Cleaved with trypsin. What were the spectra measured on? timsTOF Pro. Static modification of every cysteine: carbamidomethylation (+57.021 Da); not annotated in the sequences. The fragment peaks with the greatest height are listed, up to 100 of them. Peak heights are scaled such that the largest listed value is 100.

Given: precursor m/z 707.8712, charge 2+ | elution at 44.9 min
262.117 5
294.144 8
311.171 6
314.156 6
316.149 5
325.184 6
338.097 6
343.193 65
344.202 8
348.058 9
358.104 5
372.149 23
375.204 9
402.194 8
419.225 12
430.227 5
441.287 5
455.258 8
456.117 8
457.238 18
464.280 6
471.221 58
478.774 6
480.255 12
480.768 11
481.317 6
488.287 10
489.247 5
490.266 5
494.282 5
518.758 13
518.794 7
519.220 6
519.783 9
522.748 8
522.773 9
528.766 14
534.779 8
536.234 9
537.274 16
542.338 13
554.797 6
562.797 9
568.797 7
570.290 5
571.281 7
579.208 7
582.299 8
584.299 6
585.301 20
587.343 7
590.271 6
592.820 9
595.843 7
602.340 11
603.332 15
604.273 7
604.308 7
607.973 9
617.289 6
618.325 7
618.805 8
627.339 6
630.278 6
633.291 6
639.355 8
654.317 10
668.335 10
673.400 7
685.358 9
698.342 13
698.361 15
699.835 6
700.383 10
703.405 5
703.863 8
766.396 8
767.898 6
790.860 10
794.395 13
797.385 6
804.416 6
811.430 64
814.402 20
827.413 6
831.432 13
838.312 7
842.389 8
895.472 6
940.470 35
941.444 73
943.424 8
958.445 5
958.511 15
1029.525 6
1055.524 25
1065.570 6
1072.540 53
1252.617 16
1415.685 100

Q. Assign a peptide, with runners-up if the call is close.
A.
1) NQEVLNIFNPVQ (prob. 99%)

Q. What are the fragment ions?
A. {"343.193": "y3", "811.430": "b7", "471.221": "b4", "1072.540": "b9", "1055.524": "b9-NH3", "372.149": "b3", "814.402": "y7-NH3", "457.238": "y4", "794.395": "b7-NH3", "831.432": "y7", "698.342": "b6", "488.287": "int LNIF", "375.204": "int NIF", "604.308": "y5", "311.171": "int NPV", "325.184": "y3-H2O", "584.299": "b5", "489.247": "int NIFN"}

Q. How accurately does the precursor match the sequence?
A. Calculated m/z 707.8699 implies an error of +1.8 ppm.